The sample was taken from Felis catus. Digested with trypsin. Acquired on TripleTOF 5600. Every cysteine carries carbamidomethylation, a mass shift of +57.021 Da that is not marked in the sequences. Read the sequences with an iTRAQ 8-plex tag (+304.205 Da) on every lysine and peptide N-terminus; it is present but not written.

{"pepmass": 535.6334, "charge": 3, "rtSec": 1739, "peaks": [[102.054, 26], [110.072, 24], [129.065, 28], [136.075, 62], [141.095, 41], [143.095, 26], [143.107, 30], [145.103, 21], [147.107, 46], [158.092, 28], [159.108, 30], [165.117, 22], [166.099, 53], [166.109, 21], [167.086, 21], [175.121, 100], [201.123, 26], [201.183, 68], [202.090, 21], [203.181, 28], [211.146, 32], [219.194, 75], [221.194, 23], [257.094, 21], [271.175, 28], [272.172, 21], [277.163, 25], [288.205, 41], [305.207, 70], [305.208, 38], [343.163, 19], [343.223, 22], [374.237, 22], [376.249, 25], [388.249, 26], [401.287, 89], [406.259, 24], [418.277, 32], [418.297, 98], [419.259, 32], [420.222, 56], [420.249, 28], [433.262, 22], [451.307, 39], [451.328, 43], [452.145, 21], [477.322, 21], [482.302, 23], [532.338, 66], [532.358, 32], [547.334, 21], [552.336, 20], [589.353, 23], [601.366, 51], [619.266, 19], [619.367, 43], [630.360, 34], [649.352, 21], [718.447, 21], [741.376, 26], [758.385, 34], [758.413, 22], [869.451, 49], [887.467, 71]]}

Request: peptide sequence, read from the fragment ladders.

The 3+ precursor at m/z 535.6334 corresponds to a neutral mass of 1603.878 Da.

y series, C-terminal residue first, counted from water plus a proton (19.018):
y1 175.121: +156.103 = R
y2 288.205: +113.084 = L/I
y3 401.287: +113.082 = L/I
y5 630.360: +229.073 = a gap, perhaps D + N
y6 758.413: +128.053 = Q
y7 887.467: +129.054 = E
Delta mass, final y ion to intact peptide (MH+): 717.42 = unidentified residues

b ions read from the N-terminal end; the starting point is a proton (1.007):
b1 418.297: +417.290 = L/I with the terminal +304.21
b2 532.338: +114.041 = N
b3 619.367: +87.029 = S
b4 718.447: +99.080 = V

The steps fix LNSVEQ<gap 229.073>LLR, where a mass stands for residues that they leave open. L stands for leucine or isoleucine, which have the same mass.

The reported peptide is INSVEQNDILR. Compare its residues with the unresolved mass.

Gap 229.073 -> ND (229.070)
Peptide mass: 1603.884 Da (calculated).

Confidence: very high, 99%
Explained peaks: 175.12 y1+ | 418.30 b1+ | 401.29 y3+ | 887.47 y7+ | 532.34 b2+ | 601.37 b3-H2O+ | 869.45 y7-H2O+ | 619.37 b3+ | 288.21 y2+ | 630.36 y5+ | 158.09 y1-NH3+ | 271.18 y2-NH3+ | 102.05 Imm-E | 741.38 y6-NH3+ | 758.41 y6+ | 718.45 b4+ | 343.16 NDI internal